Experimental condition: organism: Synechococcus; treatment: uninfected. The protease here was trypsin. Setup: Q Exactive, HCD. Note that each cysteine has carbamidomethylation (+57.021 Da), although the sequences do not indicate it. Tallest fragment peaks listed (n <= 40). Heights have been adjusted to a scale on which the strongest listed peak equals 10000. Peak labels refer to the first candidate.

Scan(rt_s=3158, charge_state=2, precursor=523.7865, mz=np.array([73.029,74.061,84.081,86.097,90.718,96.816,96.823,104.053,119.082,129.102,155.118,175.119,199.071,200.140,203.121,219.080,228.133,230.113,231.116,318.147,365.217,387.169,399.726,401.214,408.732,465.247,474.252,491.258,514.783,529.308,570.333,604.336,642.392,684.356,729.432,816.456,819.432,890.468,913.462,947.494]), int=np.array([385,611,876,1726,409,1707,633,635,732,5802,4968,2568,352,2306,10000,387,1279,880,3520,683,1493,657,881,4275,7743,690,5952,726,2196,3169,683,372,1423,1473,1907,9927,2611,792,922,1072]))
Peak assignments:
175.119	y1+
401.214	y3+
529.308	y4+
642.392	y5+
365.217	y6++
816.456	y7+
408.732	y7++
947.494	y8+
474.252	y8++
231.116	b2+
318.147	b3+
399.726	y7-H2O++
465.247	y8-H2O++
387.169	b4-H2O+
203.121	a2+
514.783	p-H2O++
219.080	MS internal
84.081	K-NH3 immonium
86.097	L/I immonium
104.053	M immonium
Leading candidate: VMSSLKPER
Certainty: secure
Modified residues: none | Chemical formula: C44H79N13O14S | Error: -0.5 ppm | Bond coverage: 7 of 8